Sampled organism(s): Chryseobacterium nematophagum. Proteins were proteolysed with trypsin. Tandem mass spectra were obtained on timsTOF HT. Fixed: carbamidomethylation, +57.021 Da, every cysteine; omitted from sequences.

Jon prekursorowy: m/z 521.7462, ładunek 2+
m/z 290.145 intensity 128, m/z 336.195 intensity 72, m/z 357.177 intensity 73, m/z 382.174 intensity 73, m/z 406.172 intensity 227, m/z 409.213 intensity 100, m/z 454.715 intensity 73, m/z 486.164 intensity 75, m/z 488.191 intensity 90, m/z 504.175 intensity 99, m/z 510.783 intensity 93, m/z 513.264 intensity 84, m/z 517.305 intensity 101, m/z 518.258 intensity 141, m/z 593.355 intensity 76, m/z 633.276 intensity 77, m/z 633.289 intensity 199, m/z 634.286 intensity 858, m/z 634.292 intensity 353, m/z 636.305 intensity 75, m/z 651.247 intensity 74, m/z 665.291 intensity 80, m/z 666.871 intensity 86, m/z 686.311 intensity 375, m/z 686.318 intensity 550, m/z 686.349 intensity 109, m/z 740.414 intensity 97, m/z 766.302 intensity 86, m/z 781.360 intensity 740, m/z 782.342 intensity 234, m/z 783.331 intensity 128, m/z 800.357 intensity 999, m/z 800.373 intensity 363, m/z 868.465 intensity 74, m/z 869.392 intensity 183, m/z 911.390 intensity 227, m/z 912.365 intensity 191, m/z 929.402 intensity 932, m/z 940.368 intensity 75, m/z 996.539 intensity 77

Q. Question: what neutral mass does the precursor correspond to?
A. Take the m/z, subtract 1.00728, multiply what remains by 2, and you get 1041.478 Da.

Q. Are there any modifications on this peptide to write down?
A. No, nothing to report.

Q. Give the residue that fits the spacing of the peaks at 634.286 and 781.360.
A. The residue matching the gap of 147.074 is phenylalanine (F), residue mass 147.068.

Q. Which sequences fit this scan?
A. IENYGGFDK 0.99

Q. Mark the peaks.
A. b3 357.18; y3 409.21; b6 634.29; y6 686.31; b7 781.36; y7-H2O 782.34; y7-NH3 783.33; y7 800.36; y8-H2O 911.39; y8-NH3 912.37; y8 929.40

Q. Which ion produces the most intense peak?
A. At m/z 800.357 the ion is y7, which denotes the last 7 residues (NYGGFDK), charge 1+.